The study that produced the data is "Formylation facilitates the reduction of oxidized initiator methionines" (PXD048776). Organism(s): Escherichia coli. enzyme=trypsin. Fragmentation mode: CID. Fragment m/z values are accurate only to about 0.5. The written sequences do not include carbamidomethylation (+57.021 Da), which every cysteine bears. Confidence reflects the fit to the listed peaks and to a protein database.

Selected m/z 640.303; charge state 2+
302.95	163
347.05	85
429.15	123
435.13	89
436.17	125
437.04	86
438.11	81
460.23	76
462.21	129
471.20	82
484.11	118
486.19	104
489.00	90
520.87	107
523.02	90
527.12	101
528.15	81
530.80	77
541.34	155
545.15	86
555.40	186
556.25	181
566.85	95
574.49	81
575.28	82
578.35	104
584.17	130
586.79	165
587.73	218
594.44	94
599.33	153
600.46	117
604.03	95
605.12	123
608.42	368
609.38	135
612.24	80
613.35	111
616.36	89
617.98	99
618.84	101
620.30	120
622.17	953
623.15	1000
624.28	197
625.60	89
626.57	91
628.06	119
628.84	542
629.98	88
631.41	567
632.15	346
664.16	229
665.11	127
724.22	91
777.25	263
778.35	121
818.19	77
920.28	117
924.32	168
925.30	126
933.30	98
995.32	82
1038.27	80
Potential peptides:
1. IGANM(ox)IW(ox)DAEK [very likely, 90%]
Modified residues: oxidation on M5 and oxidation on W7; Formula: C55H86N14O19S; Theoretical neutral mass: 1278.5914 Da; Explained intensity: 27%; Protein match: Cysteine synthase A (cysK, P0ABK6); Species: Escherichia coli
Fragment matches:
347.05: y3
462.21: y4
486.19: b5-NH3
555.40: y9++
616.36: b6
631.41: prec-H2O++
632.15: prec-NH3++
664.16: y5
665.11: y5 isotope
777.25: y6
778.35: y6 isotope
818.19: b7
924.32: y7
925.30: y7 isotope
933.30: b8
1038.27: y8